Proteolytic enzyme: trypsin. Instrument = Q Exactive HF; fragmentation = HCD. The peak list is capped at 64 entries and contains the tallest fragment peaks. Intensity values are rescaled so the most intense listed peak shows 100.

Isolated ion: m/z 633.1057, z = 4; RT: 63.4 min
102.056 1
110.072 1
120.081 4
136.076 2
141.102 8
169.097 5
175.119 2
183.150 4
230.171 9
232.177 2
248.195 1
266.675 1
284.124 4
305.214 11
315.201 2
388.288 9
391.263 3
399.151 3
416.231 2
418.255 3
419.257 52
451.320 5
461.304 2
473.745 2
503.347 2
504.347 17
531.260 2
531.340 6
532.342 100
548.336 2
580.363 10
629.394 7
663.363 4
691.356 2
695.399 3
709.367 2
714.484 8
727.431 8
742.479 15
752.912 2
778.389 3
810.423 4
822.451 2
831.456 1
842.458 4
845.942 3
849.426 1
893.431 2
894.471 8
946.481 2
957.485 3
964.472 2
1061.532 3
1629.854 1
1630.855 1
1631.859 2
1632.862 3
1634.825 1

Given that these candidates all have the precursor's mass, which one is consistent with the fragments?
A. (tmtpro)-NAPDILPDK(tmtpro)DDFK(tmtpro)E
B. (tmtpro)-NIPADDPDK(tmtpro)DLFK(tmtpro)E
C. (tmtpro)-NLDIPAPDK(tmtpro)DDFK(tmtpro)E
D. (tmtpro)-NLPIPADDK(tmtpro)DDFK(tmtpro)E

D
Matched b and y ions by option: 7 for A, 5 for B, 8 for C and 13 for D.

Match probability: 99%
Labelled peaks: 580.363 -> y2+, 727.431 -> y3+, 842.458 -> y4+, 957.485 -> y5+, 695.399 -> y6++, 752.912 -> y7++, 810.423 -> y8++, 845.942 -> y9++, 894.471 -> y10++, 419.257 -> b1+, 532.342 -> b2+, 629.394 -> b3+, 742.479 -> b4+, 391.263 -> a1+, 504.347 -> a2+, 714.484 -> a4+, 141.102 -> int(PA-CO), 169.097 -> int(PA), 284.124 -> int(PAD), 399.151 -> int(PADD), 548.336 -> int(DK(tmtpro)), 663.363 -> int(DDK(tmtpro)), 778.389 -> int(DDK(tmtpro)D), 831.456 -> int(PADDK(tmtpro)), 946.481 -> int(PADDK(tmtpro)D), 102.056 -> E immonium, 120.081 -> F immonium, 305.214 -> tag ion